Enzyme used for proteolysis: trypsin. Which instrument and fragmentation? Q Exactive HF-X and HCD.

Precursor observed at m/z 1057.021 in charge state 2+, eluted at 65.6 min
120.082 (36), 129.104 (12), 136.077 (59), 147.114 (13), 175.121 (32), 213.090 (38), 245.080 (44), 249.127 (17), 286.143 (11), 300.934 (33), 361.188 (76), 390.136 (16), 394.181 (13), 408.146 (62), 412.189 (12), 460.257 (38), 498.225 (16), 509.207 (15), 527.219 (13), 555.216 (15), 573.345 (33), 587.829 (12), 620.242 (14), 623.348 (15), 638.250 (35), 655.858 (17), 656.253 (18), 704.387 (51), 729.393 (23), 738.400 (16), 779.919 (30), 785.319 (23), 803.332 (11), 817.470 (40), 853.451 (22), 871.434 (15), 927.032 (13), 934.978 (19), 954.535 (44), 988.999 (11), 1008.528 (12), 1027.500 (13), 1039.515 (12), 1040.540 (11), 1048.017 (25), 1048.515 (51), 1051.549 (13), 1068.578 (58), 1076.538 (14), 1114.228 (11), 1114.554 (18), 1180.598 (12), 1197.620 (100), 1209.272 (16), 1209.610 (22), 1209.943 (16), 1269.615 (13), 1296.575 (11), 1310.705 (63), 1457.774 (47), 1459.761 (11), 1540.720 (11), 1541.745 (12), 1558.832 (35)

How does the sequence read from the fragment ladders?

Precursor m/z 1057.021, charge 2+, neutral mass 2112.027 Da.

With water plus a proton (19.018) as the starting point, the y ladder from the C-terminus reads:
y1 175.121: +156.103 = R
y ion 361.188: +186.067 = maybe W, or A + D, or E + G; order not shown
y ion 460.257: +99.069 = V
y ion 573.345: +113.088 = L/I
y ion 704.387: +131.042 = M
y ion 817.470: +113.083 = L/I
y ion 954.535: +137.065 = H
y ion 1068.578: +114.043 = N
y ion 1197.620: +129.042 = E
y ion 1310.705: +113.085 = L/I
y ion 1457.774: +147.069 = F
y ion 1558.832: +101.058 = T
What is left from the last y ion to MH+: 554.20 = a gap, left open

b fragments, read from the N-terminus, starting with one proton (1.007):
b2 245.080: +244.073 = maybe D + E, or M(+15.99) + P; order not shown
b3 408.146: +163.066 = Y
b4 555.216: +147.070 = F
b6 803.332: +248.116 = maybe F + T; order not shown
b ion 1296.575: +493.243 = a gap, left open

That gives [gap 244.073]YFTFLENHLMLV[gap 186.067]R; these steps do not settle the rest. Any L could be I.

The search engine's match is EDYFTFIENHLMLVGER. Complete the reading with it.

The gap of 244.073 is ED, calculated 244.070.
The gap of 186.067 is GE, calculated 186.064.
Whole peptide: calculated 2111.999 Da, measured 2112.027.

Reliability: very high, 99%
Ions assigned: 120.082 imm(F); 136.077 imm(Y); 175.121 y1; 245.080 b2; 249.127 internal FT; 286.143 internal VGE; 361.188 y3; 390.136 b3-H2O; 394.181 internal YFT-H2O; 408.146 b3; 412.189 internal YFT; 460.257 y4; 527.219 a4; 555.216 b4; 573.345 y5; 638.250 b5-H2O; 655.858 y11 2+; 704.387 y6; 729.393 y12 2+; 779.919 y13 2+; 785.319 b6-H2O; 803.332 b6; 817.470 y7; 853.451 y14 2+; 934.978 y15 2+; 954.535 y8; 1048.017 prec-H2O 2+; 1048.515 prec-NH3 2+; 1051.549 y9-NH3; 1068.578 y9; 1180.598 y10-NH3; 1197.620 y10; 1296.575 b10; 1310.705 y11; 1457.774 y12; 1558.832 y13